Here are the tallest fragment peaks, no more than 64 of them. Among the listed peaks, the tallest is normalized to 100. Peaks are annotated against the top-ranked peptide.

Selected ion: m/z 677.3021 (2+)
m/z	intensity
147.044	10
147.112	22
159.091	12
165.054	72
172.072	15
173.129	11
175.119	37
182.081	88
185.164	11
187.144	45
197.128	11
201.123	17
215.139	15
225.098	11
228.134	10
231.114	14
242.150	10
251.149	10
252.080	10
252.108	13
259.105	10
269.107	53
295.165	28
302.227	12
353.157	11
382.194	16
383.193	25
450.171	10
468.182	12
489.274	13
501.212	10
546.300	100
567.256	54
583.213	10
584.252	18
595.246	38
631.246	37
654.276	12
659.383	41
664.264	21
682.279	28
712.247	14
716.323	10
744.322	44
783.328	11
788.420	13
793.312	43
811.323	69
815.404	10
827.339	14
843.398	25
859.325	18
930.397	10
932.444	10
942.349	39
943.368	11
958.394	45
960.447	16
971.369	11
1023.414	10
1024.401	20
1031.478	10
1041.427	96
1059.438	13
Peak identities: y1 (182.08), y2 (295.17), internal-ENHS (468.18), internal-HSEF (501.21), a5 (567.26), b5 (595.25), b6-H2O (664.26), b6 (682.28), a7 (783.33), b7-H2O (793.31), b7 (811.32), a8 (930.40), b8 (958.39), b9-H2O (1041.43), b9 (1059.44)
ID: VDENHSEFTLY
Est. probability: 99%
Mods: none | Elemental formula: C60H84N14O22 | Error: +0.9 ppm | Intensity explained: 36% | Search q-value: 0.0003 | From protein: AT-rich interactive domain-containing protein 1A (ARID1A, O14497) | Location: 2244-2254 | Measured neutral mass: 1352.590 Da

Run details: Taxon: Homo sapiens. The sample: material: cells; extract: streptavidin pull-down of biotinylated proteins. Enzyme used for proteolysis: trypsin. Measurements were performed with Q Exactive HF as the instrument. Processing: isotope clusters collapsed and converted to charge 1; other peaks left as measured.